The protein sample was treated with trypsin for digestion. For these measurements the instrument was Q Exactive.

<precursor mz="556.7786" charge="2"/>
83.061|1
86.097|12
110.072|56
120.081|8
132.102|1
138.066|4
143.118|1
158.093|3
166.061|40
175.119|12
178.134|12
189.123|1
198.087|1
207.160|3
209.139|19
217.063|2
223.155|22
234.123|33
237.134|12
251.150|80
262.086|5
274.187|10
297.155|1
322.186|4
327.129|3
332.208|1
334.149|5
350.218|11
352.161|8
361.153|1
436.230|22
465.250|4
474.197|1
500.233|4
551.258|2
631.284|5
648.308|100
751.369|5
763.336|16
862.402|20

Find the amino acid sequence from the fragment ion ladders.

The precursor ion at m/z 556.7786 carries charge 2+, so its neutral mass is 1111.543 Da.

y-ion ladder, read starting at the C-terminus, from H2O plus a proton (19.018):
y1 175.119: +156.101 = R
y2 322.186: +147.067 = F
y3 436.230: +114.044 = N
y4 551.258: +115.028 = D
y5 648.308: +97.050 = P
y6 763.336: +115.028 = D
y7 862.402: +99.066 = V
Step from the last y ion to MH+: 250.15 = a gap that may be H + L/I (this step gives no order)

Here is the b series, read from the N-terminus and starting from a proton (1.007):
b2 251.150: +250.143 = a gap that may be H + L/I (this step gives no order)
b3 350.218: +99.068 = V

That gives [250.143 Da]VDPDNFR; these steps do not settle the rest.

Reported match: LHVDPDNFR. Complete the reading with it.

LH accounts for the 250.143 gap (calc. 250.143).
Whole peptide: calculated 1111.541 Da, measured 1111.543.

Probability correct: 99%
Annotation:
m/z 86.097: immonium L/I
m/z 110.072: immonium H
m/z 120.081: immonium F
m/z 158.093: y1-NH3
m/z 175.119: y1
m/z 209.139: internal HV-CO
m/z 223.155: a2
m/z 237.134: internal HV
m/z 251.150: b2
m/z 322.186: y2
m/z 327.129: internal PDN
m/z 332.208: b3-H2O
m/z 350.218: b3
m/z 352.161: internal HVD
m/z 436.230: y3
m/z 474.197: internal PDNF
m/z 500.233: y8^2
m/z 551.258: y4
m/z 631.284: y5-NH3
m/z 648.308: y5
m/z 763.336: y6
m/z 862.402: y7